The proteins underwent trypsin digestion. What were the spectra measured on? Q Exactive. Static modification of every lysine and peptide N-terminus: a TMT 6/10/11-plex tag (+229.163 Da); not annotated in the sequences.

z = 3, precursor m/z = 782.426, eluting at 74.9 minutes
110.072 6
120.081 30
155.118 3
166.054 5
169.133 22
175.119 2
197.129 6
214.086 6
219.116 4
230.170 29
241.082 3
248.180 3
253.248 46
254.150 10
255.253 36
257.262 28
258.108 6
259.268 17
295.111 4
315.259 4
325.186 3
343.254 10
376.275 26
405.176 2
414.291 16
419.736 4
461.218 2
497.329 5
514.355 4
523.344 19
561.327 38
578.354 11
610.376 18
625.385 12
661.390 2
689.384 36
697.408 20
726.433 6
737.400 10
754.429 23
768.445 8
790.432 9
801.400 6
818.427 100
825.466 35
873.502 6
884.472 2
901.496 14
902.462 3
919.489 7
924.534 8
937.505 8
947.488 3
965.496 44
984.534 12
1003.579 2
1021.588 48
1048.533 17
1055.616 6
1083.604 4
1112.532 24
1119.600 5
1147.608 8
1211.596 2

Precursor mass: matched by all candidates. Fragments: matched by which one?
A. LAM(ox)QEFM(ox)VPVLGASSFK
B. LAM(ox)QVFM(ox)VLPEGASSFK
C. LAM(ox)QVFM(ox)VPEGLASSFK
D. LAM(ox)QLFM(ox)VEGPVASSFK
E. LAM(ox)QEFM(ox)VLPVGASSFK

Option E. Matches (b and y ions) = 14 for A, 10 for B, 9 for C, 10 for D and 16 for E.

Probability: 0.99
Interpreted peaks: {"376.275": "y1", "523.344": "y2", "610.376": "y3", "697.408": "y4", "768.445": "y5", "825.466": "y6", "924.534": "y7", "1021.588": "y8", "343.254": "b1", "414.291": "b2", "561.327": "b3", "689.384": "b4", "818.427": "b5", "965.496": "b6", "1112.532": "b7", "1211.596": "b8", "1003.579": "y8-H2O", "497.329": "b3-CH4SO", "625.385": "b4-CH4SO", "754.429": "b5-CH4SO", "801.400": "b5-NH3", "901.496": "b6-CH4SO", "947.488": "b6-H2O", "1048.533": "b7-CH4SO", "1147.608": "b8-CH4SO", "315.259": "a1", "661.390": "a4", "790.432": "a5", "937.505": "a6", "169.133": "internal-PV-CO", "197.129": "internal-PV", "254.150": "internal-PVG", "258.108": "internal-QE", "295.111": "internal-FM(ox)", "325.186": "internal-PVGA", "405.176": "internal-QEF", "120.081": "F immonium", "230.170": "intact tag"}